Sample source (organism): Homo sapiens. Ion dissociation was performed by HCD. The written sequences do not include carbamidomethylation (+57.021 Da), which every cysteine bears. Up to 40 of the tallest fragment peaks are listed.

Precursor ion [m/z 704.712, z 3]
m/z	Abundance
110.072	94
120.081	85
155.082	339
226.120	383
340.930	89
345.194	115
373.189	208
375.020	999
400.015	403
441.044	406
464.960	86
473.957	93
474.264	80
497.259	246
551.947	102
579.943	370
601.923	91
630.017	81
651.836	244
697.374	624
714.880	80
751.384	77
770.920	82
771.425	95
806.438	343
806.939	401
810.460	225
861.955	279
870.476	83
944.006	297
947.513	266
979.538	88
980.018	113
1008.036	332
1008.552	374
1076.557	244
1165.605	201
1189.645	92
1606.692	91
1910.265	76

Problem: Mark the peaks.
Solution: y6 (697.374), y14++ 13C (806.939), b3 (226.120), y14++ (806.438), b2 (155.082), y18++ (1008.036), y16++ (944.006), y15-NH3++ (861.955), y8 (947.513), y4 (497.259), b12++ (651.836), y9 (1076.557), y7 (810.460), b4 (373.189), b11 (1165.605), a4 (345.194), y13++ 13C (771.425), immonium H (110.072), y10 (1189.645), immonium F (120.081), y15++ (870.476), y13++ (770.920), y8++ (474.264)

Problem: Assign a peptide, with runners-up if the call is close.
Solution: PGAFQALTHLEHLSLAHNR (0.99)

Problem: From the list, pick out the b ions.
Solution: b2, b3, b4, b11 and b12.

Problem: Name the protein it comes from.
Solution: Transforming growth factor beta activator LRRC32 (LRRC32, Q14392), residues 90 to 108.

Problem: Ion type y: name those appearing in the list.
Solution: y4, y6, y7, y8, y9, y10, y13, y14, y15, y16 and y18.